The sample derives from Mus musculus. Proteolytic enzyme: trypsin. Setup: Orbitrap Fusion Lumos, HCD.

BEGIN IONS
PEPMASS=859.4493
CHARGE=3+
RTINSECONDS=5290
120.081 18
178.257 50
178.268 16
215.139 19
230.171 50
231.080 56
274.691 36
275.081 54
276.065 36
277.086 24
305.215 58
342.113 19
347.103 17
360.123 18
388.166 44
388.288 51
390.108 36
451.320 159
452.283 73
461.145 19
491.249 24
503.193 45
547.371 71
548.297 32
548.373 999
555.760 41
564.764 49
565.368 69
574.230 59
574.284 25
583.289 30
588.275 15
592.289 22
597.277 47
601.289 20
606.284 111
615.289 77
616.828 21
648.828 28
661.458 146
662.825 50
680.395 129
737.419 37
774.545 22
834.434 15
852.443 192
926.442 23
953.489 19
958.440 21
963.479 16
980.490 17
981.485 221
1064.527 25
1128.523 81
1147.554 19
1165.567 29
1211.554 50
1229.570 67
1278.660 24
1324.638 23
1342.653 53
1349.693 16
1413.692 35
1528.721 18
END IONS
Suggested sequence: (tmtpro)-FLDGDEM(ox)TLADC(cam)NLLPK(tmtpro)
Posterior probability: 0.99
Modified residues: a TMTpro tag on the N-terminus, oxidation on M7, carbamidomethylation on C12 and a TMTpro tag on K17
Precursor error: +3.9 ppm
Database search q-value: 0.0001
Taxon: Mus musculus
Measured neutral mass: 2575.326 Da
Explained peaks: imm(F) 120.08; internal TL 215.14; y2^2+ 274.69; internal C(cam)N 275.08; internal DC(cam) 276.07; internal EM(ox) 277.09; whole tag 305.22; internal ADC(cam) 347.10; internal C(cam)NL 388.17; internal DC(cam)N 390.11; y1 451.32; b1 452.28; internal ADC(cam)N 461.15; internal DC(cam)NL 503.19; y2 548.37; b2 565.37; y3 661.46; b3 680.40; b4 737.42; y4 774.55; b5-H2O 834.43; b5 852.44; a6 953.49; b6-H2O 963.48; b6 981.49; b7-CH4SO 1064.53; b7 1128.52; b8-CH4SO 1165.57; b8-H2O 1211.55; b8 1229.57; b9-CH4SO 1278.66; b9-H2O 1324.64; b9 1342.65; b10-CH4SO 1349.69; b10 1413.69; b11 1528.72